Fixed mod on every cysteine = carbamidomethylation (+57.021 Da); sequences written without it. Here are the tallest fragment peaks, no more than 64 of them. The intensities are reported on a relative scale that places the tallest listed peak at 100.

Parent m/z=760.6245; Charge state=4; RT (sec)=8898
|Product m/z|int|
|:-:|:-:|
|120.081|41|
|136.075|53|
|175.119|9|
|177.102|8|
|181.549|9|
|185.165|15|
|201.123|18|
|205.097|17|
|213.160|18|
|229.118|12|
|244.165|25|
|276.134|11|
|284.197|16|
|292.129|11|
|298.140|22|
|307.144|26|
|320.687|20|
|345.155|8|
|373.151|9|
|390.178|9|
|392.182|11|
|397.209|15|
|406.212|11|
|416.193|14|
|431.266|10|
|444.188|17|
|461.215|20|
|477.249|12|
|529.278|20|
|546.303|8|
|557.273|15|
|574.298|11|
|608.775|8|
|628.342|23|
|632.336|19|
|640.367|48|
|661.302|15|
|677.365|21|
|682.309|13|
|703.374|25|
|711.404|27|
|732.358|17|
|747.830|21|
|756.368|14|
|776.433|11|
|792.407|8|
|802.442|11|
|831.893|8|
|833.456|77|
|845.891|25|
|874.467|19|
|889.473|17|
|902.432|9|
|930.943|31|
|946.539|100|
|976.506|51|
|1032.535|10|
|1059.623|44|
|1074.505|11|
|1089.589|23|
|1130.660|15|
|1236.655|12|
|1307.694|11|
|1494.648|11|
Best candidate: YQCVKLN(+0.98)DGHFMPVLGFGTYAPAEVPK, 90%
Modified residues: deamidation on N7
Formula: C140H207N33O39S2
Monoisotopic mass: 3038.4670 Da
Error: +0.6 ppm
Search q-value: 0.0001
Residues the ladder does not order: Y1-Q2, C3-L6, N7-H10, P13-V14, G18-T19, P22-V25, P26-K27
Peak annotations: 136.08 is imm. Y; 640.37 is y6; 120.08 is imm. F; 930.94 is b16^2; 711.40 is y7; 244.17 is y2; 845.89 is b14^2; 298.14 is internal-PAE; 747.83 is b12^2; 320.69 is y6^2; 874.47 is y8; 397.21 is internal-PAEV; 756.37 is parent-17^4; 682.31 is b11^2; 1494.65 is b12; 292.13 is b2; 1074.51 is b19-18^2; 1032.54 is y10; 902.43 is b15^2; 608.78 is b10^2; 792.41 is b6

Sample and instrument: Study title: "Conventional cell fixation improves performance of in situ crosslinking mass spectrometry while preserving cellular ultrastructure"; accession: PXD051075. Organisms in this study: Escherichia coli and Homo sapiens. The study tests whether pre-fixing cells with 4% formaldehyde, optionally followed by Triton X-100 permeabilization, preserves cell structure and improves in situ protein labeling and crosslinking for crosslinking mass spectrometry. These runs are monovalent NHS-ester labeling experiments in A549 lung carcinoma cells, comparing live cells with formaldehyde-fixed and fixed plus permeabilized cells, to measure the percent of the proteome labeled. Experimental condition: strain: A549; material: cells; treatment: no fixation; dose: 1 mM labeling reagent; time: 30 min labeling; medium: Ham's F-12K with 10% FBS. enzyme=trypsin. Peptides were fragmented with HCD and the spectra were recorded on Orbitrap Eclipse.